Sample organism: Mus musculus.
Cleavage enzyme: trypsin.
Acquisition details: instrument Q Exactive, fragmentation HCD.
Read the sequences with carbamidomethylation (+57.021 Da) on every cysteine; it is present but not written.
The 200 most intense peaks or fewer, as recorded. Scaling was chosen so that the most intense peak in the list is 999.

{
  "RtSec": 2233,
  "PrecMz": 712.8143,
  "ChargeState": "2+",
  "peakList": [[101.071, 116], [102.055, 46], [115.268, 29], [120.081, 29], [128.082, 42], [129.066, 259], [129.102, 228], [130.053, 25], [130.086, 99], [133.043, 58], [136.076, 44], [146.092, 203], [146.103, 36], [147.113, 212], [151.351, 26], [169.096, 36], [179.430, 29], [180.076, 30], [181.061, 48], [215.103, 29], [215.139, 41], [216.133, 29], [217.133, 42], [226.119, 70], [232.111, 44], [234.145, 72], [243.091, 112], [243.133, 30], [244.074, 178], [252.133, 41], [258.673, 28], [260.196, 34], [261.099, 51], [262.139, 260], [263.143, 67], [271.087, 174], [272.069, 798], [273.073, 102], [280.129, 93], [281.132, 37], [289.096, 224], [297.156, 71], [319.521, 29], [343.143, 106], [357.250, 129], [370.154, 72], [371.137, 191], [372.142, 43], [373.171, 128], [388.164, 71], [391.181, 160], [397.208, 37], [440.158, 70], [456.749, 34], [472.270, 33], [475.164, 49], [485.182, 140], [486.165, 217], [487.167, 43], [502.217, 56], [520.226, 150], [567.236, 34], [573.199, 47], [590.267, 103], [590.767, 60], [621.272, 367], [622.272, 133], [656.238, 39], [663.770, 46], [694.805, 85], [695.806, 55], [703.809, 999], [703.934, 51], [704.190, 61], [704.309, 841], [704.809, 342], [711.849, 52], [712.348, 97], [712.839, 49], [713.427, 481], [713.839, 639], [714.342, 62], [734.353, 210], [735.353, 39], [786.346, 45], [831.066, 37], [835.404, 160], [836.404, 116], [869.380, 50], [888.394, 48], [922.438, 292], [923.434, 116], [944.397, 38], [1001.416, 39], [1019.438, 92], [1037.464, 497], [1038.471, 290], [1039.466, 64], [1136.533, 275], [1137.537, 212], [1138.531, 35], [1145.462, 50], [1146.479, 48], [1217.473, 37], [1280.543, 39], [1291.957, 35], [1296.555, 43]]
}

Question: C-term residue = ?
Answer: Lysine [K].

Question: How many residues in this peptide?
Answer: The peptide is 12 residues long.

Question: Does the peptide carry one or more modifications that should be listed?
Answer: No, none to report.

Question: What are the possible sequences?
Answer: QCVDSTLTEEDK, 0.99

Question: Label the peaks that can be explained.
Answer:
- 147.113: y1
- 262.139: y2
- 391.181: y3
- 520.226: y4
- 621.272: y5
- 734.353: y6
- 835.404: y7
- 922.438: y8
- 1037.464: y9
- 1136.533: y10
- 1296.555: y11
- 289.096: b2
- 388.164: b3
- 129.102: y1-H2O
- 130.086: y1-NH3
- 373.171: y3-H2O
- 502.217: y4-H2O
- 271.087: b2-H2O
- 272.069: b2-NH3
- 370.154: b3-H2O
- 371.137: b3-NH3
- 485.182: b4-H2O
- 486.165: b4-NH3
- 573.199: b5-NH3
- 786.346: b7-H2O
- 101.071: a1
- 261.099: a2
- 703.809: p-H2O^2
- 215.103: internal-VD
- 215.139: internal-TL
- 475.164: internal-TEED
- 102.055: E immonium
- 133.043: C(cam) immonium
- 263.143: y2 iso1
- 273.073: b2-NH3 iso1
- 372.142: b3-NH3 iso1
- 487.167: b4-NH3 iso1
- 622.272: y5 iso1
- 704.309: p-H2O^2 iso1
- 704.809: p-H2O^2 iso2
- 735.353: y6 iso1
- 836.404: y7 iso1
- 923.434: y8 iso1
- 1038.471: y9 iso1
- 1039.466: y9 iso2
- 1137.537: y10 iso1
- 1138.531: y10 iso2

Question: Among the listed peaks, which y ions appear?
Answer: y1, y2, y3, y4, y5, y6, y7, y8, y9, y10 and y11.

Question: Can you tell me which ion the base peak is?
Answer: Assignment for m/z 703.809: p-H2O^2, i.e. the whole peptide after loss of water.

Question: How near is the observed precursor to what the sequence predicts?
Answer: The deviation from the calculated m/z of 712.8141 is +0.3 ppm.